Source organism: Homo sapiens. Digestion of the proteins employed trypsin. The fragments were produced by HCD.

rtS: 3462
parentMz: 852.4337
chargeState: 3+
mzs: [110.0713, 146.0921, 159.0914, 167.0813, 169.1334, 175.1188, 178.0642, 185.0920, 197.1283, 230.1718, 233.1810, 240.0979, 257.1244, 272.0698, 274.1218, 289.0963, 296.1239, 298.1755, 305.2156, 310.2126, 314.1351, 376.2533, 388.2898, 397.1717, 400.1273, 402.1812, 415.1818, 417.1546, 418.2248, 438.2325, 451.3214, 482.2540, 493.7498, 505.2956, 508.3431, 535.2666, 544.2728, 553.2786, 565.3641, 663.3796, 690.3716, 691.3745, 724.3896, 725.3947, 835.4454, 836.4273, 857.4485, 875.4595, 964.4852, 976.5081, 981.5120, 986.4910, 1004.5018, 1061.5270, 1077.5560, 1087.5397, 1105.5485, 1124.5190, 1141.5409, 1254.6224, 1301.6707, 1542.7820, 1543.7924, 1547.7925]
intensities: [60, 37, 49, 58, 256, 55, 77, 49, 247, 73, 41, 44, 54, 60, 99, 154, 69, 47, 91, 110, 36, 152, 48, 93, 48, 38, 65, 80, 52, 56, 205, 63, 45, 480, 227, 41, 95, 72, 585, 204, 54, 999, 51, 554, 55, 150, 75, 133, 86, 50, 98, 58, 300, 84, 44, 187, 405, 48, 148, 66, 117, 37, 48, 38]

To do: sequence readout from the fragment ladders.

The precursor at m/z 852.4337, charge 3+, has a neutral mass of 2554.279 Da.

Reading the y ions from the C-terminus, with water plus a proton (19.018) as the start:
y1 451.3214: +432.3036 = K(+304.21)
y2 508.3431: +57.0217 = G
y3 565.3641: +57.0210 = G
y4 725.3947: +160.0306 = C(+57.02)
y6 981.5120: +256.1173 = tentatively Q + Q
y7 1141.5409: +160.0289 = C(+57.02)
y8 1254.6224: +113.0815 = L/I
Gap between the last y ion and the whole peptide (MH+): 1300.66 = an open gap

b ladder as read from the N-terminus, with a proton (1.007) as the base:
b1 376.2533: +375.2460 = A with the terminal +304.21
b2 505.2956: +129.0423 = E
b3 691.3745: +186.0789 = W
b5 875.4595: +184.0850 = a gap, perhaps P + S
b6 1004.5018: +129.0423 = E
b7 1105.5485: +101.0467 = T
b9 1301.6707: +196.1222 = a gap, perhaps P + V

Putting the steps together: (tmtpro)-AEW[184.0850]ET[196.1222]LC(cam)[256.1173]C(cam)GGK(tmtpro). This is not a full sequence. Leu and Ile weigh the same, so both are written L.

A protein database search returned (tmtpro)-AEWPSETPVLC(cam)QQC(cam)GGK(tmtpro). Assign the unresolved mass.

184.0850 = PS (calculated 184.085)
196.1222 = PV (calculated 196.121)
256.1173 = QQ (calculated 256.117)
Its calculated mass is 2554.281 Da, and the precursor gives 2554.279.

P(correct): 99%
Assignments: 451.3214 = y1; 508.3431 = y2; 565.3641 = y3; 725.3947 = y4; 981.5120 = y6; 1141.5409 = y7; 1254.6224 = y8; 376.2533 = b1; 505.2956 = b2; 691.3745 = b3; 875.4595 = b5; 1004.5018 = b6; 1105.5485 = b7; 1301.6707 = b9; 836.4273 = y5-NH3; 964.4852 = y6-NH3; 1124.5190 = y7-NH3; 857.4485 = b5-H2O; 986.4910 = b6-H2O; 1087.5397 = b7-H2O; 663.3796 = a3; 976.5081 = a6; 1077.5560 = a7; 167.0813 = internal-PS-H2O; 169.1334 = internal-PV-CO; 185.0920 = internal-PS; 197.1283 = internal-PV; 257.1244 = internal-QQ; 274.1218 = internal-LC(cam); 289.0963 = internal-C(cam)Q; 296.1239 = internal-PSE-H2O; 298.1755 = internal-TPV; 310.2126 = internal-PVL; 314.1351 = internal-PSE; 402.1812 = internal-LC(cam)Q; 415.1818 = internal-PSET; 417.1546 = internal-C(cam)QQ; 159.0914 = imm W; 305.2156 = tag ion